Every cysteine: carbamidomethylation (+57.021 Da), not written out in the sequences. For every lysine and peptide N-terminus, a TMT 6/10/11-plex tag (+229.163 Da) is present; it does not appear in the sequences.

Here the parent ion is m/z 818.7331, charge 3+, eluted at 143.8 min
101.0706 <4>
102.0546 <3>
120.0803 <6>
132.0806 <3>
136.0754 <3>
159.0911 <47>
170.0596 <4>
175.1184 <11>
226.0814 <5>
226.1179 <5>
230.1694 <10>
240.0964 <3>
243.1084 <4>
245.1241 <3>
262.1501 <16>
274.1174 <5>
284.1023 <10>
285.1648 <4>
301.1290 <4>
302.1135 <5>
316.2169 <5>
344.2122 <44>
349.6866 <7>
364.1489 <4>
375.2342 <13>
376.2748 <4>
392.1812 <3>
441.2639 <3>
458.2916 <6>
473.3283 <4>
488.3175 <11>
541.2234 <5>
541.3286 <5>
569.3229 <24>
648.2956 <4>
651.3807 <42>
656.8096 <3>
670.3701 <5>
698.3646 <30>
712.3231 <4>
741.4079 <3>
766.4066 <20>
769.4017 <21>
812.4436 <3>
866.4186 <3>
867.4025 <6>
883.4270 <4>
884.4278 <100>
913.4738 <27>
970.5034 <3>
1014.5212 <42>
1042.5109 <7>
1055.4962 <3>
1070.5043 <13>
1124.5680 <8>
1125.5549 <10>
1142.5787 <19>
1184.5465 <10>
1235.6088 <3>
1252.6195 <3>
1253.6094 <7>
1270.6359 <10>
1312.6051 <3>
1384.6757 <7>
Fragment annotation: y1 +R at 175.1184, y2 +S at 262.1501, y3 +L at 375.2342, y4 +L at 488.3175, y5 +Y at 651.3807, y6 +D at 766.4066, y7 +F at 913.4738, y8 +T at 1014.5212, y9 +Q at 1142.5787, y10 +Q at 1270.6359, y11 +N at 1384.6757, b1 +N at 344.2122, b2 +P at 441.2639, b3 +Q at 569.3229, b4 +E at 698.3646, b5 +A at 769.4017, b6 +D at 884.4278, b7 +W at 1070.5043, b8 +N at 1184.5465, b9 +Q at 1312.6051, y2-NH3 at 245.1241, y9-H2O at 1124.5680, y9-NH3 at 1125.5549, y10-H2O at 1252.6195, y10-NH3 at 1253.6094, b6-H2O at 866.4186, b6-NH3 at 867.4025, a1 at 316.2169, a3 at 541.3286, a4 at 670.3701, a5 at 741.4079, a7 at 1042.5109, int PQ at 226.1179, int NQ at 243.1084, int DW-CO at 274.1174, int WN at 301.1290, int DW at 302.1135, int TFD at 364.1489, int DYL at 392.1812, int PQEAD at 541.2234, imm. Q at 101.0706, imm. E at 102.0546, imm. F at 120.0803, imm. Y at 136.0754, imm. W at 159.0911, whole tag at 230.1694
Proposed peptide: NPQEADWNQQTFDYLLSR
ID confidence: 0.99
Mods: only the fixed ones | Theoretical neutral mass: 2453.1814 Da | Bonds covered: 17 of 17 | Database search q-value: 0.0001 | Protein: D-amino-acid oxidase (DAO, A0ABI8ACL7) | Protein positions: 61-78 | Species: Felis catus | Observed mass: 2453.177 Da

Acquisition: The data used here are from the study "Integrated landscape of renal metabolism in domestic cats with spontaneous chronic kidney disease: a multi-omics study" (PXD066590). Species sampled: Felis catus. The sample: material: kidney cortex. The peptides result from digestion with trypsin. For these measurements the instrument was Orbitrap Fusion Lumos.